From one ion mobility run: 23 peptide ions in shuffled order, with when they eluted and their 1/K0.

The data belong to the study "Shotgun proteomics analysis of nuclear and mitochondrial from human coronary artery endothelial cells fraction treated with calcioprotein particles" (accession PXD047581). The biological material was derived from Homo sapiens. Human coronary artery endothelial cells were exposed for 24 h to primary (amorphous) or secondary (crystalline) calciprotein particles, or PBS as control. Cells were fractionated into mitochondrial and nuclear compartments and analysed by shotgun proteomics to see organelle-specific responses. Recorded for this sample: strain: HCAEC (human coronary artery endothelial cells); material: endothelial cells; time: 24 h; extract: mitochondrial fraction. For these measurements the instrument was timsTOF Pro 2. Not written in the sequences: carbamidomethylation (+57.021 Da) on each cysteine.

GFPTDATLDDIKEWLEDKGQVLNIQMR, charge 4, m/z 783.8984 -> 1/K0 0.985, RT 51.4 min
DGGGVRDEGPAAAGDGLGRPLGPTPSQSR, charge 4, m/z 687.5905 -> 1/K0 0.916, RT 20.5 min
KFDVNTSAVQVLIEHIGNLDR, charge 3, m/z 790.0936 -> 1/K0 1.022, RT 48.9 min
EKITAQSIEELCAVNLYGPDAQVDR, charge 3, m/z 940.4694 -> 1/K0 1.023, RT 40.5 min
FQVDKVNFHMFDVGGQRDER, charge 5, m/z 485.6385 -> 1/K0 0.793, RT 32.7 min
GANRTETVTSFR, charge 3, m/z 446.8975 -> 1/K0 0.763, RT 10.1 min
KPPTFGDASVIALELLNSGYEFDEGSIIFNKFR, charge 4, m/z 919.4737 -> 1/K0 1.111, RT 53.0 min
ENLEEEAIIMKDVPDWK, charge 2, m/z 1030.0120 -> 1/K0 1.197, RT 41.1 min
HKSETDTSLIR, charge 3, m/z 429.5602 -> 1/K0 0.748, RT 8.2 min
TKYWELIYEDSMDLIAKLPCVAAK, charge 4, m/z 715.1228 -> 1/K0 0.912, RT 52.2 min
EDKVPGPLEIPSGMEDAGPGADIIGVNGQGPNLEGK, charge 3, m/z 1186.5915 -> 1/K0 1.107, RT 45.2 min
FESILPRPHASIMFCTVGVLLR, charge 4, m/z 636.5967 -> 1/K0 0.928, RT 47.4 min
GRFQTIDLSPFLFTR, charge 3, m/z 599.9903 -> 1/K0 0.819, RT 46.1 min
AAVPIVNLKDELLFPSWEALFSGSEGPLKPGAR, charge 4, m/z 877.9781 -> 1/K0 1.098, RT 52.2 min
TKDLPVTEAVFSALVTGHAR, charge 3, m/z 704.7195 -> 1/K0 0.979, RT 42.5 min
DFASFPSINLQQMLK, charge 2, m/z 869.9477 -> 1/K0 1.110, RT 51.3 min
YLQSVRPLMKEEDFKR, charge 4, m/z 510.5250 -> 1/K0 0.799, RT 19.7 min
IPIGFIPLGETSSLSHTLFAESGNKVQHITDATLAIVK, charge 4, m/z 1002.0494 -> 1/K0 1.208, RT 51.1 min
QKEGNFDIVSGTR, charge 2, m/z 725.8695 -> 1/K0 0.957, RT 15.1 min
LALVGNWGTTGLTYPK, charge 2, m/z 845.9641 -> 1/K0 1.112, RT 42.9 min
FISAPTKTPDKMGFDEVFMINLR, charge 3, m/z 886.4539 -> 1/K0 1.006, RT 45.3 min
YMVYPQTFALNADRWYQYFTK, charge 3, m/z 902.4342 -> 1/K0 0.987, RT 50.7 min
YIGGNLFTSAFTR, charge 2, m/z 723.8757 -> 1/K0 1.030, RT 42.1 min